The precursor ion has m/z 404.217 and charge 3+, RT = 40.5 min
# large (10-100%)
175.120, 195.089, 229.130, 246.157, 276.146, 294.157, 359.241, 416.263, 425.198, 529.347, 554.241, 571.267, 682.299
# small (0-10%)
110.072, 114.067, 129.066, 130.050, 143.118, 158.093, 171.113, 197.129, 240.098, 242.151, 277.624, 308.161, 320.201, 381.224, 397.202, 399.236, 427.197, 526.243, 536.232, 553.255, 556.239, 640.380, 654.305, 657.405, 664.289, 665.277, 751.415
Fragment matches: 416.263 = y4, 425.198 = b4, 529.347 = y5, 294.157 = b3, 682.299 = b6, 554.241 = b5, 246.157 = y2, 175.120 = y1, 195.089 = b2, 229.130 = y2-NH3, 276.146 = b3-H2O, 359.241 = y3, 640.380 = y6-NH3, 110.072 = Imm-H, 143.118 = int LG-CO, 397.202 = a4, 664.289 = b6-H2O, 158.093 = y1-NH3, 399.236 = y4-NH3, 665.277 = b6-NH3, 526.243 = a5, 171.113 = int LG, 654.305 = a6, 657.405 = y6, 277.624 = b5(2+), 536.232 = b5-H2O, 242.151 = int QL
Candidates: {"HGVMEQLGIAR": "99%"}
Theoretical neutral mass: 1209.6288 Da | Backbone bonds with an ion: 9 of 10 | Protein match: Neuroendocrine protein 7B2 (SCG5, P05408) | Species: Homo sapiens | Precursor neutral mass: 1209.629 Da

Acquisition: The sample comes from Homo sapiens. For these spectra the fragmentation method was HCD.